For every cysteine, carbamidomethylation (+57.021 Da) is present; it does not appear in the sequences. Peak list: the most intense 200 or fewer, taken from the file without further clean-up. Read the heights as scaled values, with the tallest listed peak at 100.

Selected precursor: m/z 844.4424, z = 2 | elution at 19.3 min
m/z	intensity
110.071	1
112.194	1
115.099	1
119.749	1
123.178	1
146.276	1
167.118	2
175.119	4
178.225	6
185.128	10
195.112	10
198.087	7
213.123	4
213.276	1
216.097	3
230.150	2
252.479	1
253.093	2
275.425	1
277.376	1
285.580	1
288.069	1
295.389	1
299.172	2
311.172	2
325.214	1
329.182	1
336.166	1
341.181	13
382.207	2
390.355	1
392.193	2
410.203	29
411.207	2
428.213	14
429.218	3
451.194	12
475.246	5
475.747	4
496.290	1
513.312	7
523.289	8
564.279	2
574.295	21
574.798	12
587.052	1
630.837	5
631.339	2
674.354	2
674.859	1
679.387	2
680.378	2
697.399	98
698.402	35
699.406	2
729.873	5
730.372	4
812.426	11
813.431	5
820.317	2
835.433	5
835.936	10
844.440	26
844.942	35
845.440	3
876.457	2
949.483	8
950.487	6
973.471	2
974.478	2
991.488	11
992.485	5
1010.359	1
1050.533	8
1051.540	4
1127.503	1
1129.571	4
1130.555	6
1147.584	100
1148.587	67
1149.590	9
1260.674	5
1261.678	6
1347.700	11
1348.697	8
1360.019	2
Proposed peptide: (+42.01)-GLQSLPTHDPSPLQR
Probability correct: 0.85
Formula: C73H118N22O24
Calculated monoisotopic mass: 1686.8689 Da
Precursor error: +0.8 ppm
Bonds covered: 10 of 14
Protein match: Receptor tyrosine-protein kinase erbB-2 (ERBB2, P04626)
Precursor neutral mass: 1686.870 Da
Assigned peaks:
immonium H 110.07
y1 175.12
a2 185.13
b2-H2O 195.11
int(QS-H2O) 198.09
b2 213.12
int(QS) 216.10
int(HD) 253.09
int(LQS-H2O) 311.17
int(LQS) 329.18
int(PTH) 336.17
b3 341.18
b4-H2O 410.20
b4-H2O 13C 411.21
b4 428.21
b4 13C 429.22
int(PTHD) 451.19
y8^2+ 475.25
y8^2+ 13C 475.75
y4-NH3 496.29
y4 513.31
b5-H2O 523.29
y10^2+ 574.30
y10^2+ 13C 574.80
y11^2+ 630.84
y11^2+ 13C 631.34
y12^2+ 674.35
y12^2+ 13C 674.86
y6-H2O 679.39
y6-NH3 680.38
y6 697.40
y6 13C 698.40
y6 13C2 699.41
y13-NH3^2+ 729.87
y13-NH3^2+ 13C 730.37
y7 812.43
y7 13C 813.43
prec-H2O^2+ 835.43
prec-NH3^2+ 835.94
prec^2+ 844.44
prec^2+ 13C 844.94
prec^2+ 13C2 845.44
b8 876.46
y8 949.48
y8 13C 950.49
b9-H2O 973.47
b9-H2O 13C 974.48
b9 991.49
b9 13C 992.49
y9 1050.53
y9 13C 1051.54
y10-H2O 1129.57
y10-NH3 1130.56
y10 1147.58
y10 13C 1148.59
y10 13C2 1149.59
y11 1260.67
y11 13C 1261.68
y12 1347.70
y12 13C 1348.70

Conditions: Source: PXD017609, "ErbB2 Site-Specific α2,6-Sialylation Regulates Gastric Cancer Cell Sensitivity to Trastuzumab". The sample analysed here came from Homo sapiens. Conditions of this sample: material: ErbB2 immunoprecipitate, gel band. Digested with trypsin. Fragmentation by HCD; spectra measured on Orbitrap Fusion.